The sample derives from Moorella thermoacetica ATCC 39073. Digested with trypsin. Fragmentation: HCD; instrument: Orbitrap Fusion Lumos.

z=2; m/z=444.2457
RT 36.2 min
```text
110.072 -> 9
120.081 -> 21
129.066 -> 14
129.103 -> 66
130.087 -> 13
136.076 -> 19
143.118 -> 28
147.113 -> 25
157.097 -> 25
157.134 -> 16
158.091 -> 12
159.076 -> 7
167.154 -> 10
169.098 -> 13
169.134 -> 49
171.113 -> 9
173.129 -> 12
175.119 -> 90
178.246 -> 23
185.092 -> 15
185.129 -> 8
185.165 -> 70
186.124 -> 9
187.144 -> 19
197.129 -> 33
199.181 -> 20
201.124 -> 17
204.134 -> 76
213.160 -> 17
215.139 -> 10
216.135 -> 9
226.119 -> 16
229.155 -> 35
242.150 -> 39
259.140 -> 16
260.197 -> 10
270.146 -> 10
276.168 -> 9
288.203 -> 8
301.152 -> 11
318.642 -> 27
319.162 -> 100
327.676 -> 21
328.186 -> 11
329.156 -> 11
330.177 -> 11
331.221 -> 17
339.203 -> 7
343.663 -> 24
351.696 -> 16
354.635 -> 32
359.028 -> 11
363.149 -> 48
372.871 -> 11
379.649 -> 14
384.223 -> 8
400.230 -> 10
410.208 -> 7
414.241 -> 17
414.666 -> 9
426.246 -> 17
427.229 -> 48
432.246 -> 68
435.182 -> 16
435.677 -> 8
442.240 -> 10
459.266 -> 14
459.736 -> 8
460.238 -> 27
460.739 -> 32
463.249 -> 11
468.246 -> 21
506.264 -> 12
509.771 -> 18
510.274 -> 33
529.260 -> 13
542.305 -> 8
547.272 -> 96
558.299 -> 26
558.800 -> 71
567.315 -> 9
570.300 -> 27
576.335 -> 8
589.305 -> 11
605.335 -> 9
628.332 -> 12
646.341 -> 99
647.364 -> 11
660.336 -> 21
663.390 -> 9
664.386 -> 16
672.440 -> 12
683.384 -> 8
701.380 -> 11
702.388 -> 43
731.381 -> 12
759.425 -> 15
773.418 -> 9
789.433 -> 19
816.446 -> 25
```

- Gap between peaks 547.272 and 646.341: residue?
  A gap of 99.069 fits valine (V), residue mass 99.068.

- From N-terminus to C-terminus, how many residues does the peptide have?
  Length: 9 residues.

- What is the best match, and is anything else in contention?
  AGLVDIN(deam)GK
Probability: 0.99

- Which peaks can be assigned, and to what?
  319.162 (y3) | 646.341 (y6) | 547.272 (y5) | 204.134 (y2) | 432.246 (y4) | 129.103 (y1-H2O) | 242.150 (b3) | 816.446 (y8) | 147.113 (y1) | 759.425 (y7) | 129.066 (b2) | 529.260 (y5-H2O) | 130.087 (y1-NH3) | 628.332 (y6-H2O) | 301.152 (y3-H2O) | 328.186 (LVD internal) | 186.124 (y2-H2O)

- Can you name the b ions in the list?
  b2 and b3.

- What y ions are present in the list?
  y1, y2, y3, y4, y5, y6, y7 and y8.

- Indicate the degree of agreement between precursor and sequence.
  Using the theoretical m/z of 444.2453, one obtains an error of +1.0 ppm.